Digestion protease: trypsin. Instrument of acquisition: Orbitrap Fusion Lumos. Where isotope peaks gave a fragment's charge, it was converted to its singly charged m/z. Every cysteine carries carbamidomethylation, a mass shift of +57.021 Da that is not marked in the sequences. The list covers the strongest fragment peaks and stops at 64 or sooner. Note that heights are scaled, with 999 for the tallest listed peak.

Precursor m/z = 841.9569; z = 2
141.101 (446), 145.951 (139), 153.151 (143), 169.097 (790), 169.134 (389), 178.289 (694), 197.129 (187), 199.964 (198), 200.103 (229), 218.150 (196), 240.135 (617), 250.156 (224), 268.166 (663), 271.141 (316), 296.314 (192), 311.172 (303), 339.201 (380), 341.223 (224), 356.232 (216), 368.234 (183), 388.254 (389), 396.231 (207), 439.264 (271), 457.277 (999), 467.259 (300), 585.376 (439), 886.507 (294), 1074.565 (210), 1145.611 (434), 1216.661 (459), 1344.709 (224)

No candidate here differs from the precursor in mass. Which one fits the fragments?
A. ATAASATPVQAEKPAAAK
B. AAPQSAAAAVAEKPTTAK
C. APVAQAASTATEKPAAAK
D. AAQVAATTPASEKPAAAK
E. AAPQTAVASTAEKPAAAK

Choice C (APVAQAASTATEKPAAAK).

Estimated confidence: very high
Peaks accounted for:
457.277 → y5
169.097 → b2
268.166 → b3
240.135 → internal PAA
1216.661 → y13
141.101 → a2
585.376 → y6
1145.611 → y12
169.134 → internal PV-CO
339.201 → b4
271.141 → internal AQA
311.172 → internal PAAA
467.259 → b5
886.507 → y9
439.264 → a5
200.103 → internal AQ
250.156 → b3-H2O
1344.709 → y14
1074.565 → y11
218.150 → y2
197.129 → internal PV